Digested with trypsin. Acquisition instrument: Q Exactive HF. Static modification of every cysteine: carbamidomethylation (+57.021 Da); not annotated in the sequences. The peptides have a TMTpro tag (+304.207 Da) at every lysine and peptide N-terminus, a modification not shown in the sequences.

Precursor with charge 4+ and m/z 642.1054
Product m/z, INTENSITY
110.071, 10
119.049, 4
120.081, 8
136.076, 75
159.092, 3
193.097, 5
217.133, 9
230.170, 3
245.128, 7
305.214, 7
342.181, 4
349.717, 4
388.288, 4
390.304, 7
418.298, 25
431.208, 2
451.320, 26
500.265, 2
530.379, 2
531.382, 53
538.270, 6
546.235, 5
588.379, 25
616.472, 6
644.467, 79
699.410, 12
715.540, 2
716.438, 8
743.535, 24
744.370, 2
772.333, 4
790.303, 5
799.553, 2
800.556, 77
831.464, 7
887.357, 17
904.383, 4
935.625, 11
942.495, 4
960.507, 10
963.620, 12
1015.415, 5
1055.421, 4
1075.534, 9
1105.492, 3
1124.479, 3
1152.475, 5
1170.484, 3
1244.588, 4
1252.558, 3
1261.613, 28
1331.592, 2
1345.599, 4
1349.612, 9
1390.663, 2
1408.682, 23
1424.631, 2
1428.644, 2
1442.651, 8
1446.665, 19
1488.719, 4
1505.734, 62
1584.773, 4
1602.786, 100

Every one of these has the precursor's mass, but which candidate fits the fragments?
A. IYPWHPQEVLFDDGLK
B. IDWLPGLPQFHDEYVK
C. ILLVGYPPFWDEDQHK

(C)
For the b and y ions, the match counts are 2 for A, 2 for B and 17 for C.

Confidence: near certain, 99%
Fragment annotation:
451.32 y1
588.38 y2
716.44 y3
831.46 y4
960.51 y5
1075.53 y6
538.27 y6++
1261.61 y7
1408.68 y8
1505.73 y9
1602.79 y10
418.30 b1
531.38 b2
644.47 b3
743.54 b4
800.56 b5
963.62 b6
699.41 y3-NH3
942.50 y5-H2O
1244.59 y7-NH3
1390.66 y8-H2O
1488.72 y9-NH3
744.37 y9-H2O++
1584.77 y10-H2O
390.30 a1
616.47 a3
715.54 a4
935.63 a6
217.13 internal-PF-CO
245.13 internal-PF
342.18 internal-PPF
431.21 internal-PFW
546.24 internal-PFWD
772.33 internal-PPFWDE
790.30 internal-PFWDED
110.07 imm(H)
120.08 imm(F)
136.08 imm(Y)
159.09 imm(W)
305.21 tag ion